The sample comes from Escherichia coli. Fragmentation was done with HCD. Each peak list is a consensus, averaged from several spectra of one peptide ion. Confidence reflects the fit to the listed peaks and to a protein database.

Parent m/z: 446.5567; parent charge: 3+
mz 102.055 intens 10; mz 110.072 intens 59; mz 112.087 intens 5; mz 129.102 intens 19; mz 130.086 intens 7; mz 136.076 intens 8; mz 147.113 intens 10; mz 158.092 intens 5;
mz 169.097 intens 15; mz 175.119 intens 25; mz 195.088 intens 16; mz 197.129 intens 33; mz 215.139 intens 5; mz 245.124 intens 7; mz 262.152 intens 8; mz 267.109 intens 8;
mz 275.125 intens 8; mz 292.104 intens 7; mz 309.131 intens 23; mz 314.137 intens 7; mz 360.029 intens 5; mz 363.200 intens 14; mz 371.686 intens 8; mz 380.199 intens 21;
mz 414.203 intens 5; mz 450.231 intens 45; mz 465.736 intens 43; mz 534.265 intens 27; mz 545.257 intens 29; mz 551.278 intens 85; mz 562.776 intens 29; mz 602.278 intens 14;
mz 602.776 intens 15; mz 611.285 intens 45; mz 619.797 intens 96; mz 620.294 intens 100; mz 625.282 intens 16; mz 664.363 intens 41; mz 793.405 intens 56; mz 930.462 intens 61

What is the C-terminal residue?
Arginine, symbol R.

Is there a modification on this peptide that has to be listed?
No modifications to list.

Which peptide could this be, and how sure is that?
VNGHHEITSTSR, probability 99%

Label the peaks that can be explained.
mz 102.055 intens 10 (imm(E)); mz 110.072 intens 59 (imm(H)); mz 112.087 intens 5 (imm(R-NH3)); mz 129.102 intens 19 (none); mz 130.086 intens 7 (none); mz 136.076 intens 8 (none); mz 147.113 intens 10 (none); mz 158.092 intens 5 (y(1)-NH3);
mz 169.097 intens 15 (none); mz 175.119 intens 25 (y(1)); mz 195.088 intens 16 (GH internal); mz 197.129 intens 33 (IT-H2O internal); mz 215.139 intens 5 (IT internal); mz 245.124 intens 7 (y(2)-NH3); mz 262.152 intens 8 (y(2)); mz 267.109 intens 8 (HE internal);
mz 275.125 intens 8 (HH internal); mz 292.104 intens 7 (none); mz 309.131 intens 23 (NGH internal); mz 314.137 intens 7 (none); mz 360.029 intens 5 (none); mz 363.200 intens 14 (y(3)); mz 371.686 intens 8 (none); mz 380.199 intens 21 (HEI internal);
mz 414.203 intens 5 (none); mz 450.231 intens 45 (y(4)); mz 465.736 intens 43 (y(8)++); mz 534.265 intens 27 (y(9)++); mz 545.257 intens 29 (b(5)); mz 551.278 intens 85 (y(5)); mz 562.776 intens 29 (y(10)++); mz 602.278 intens 14 (none);
mz 602.776 intens 15 (none); mz 611.285 intens 45 (y(11)-NH3++); mz 619.797 intens 96 (y(11)++); mz 620.294 intens 100 (y(11)++ M+1); mz 625.282 intens 16 (none); mz 664.363 intens 41 (y(6)); mz 793.405 intens 56 (y(7)); mz 930.462 intens 61 (y(8))

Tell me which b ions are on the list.
b5.

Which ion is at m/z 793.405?
The peak at m/z 793.405 belongs to y(7), i.e. the last 7 residues (EITSTSR), charge 1+.

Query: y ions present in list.
y1, y2, y3, y4, y5, y6, y7, y8, y9, y10 and y11.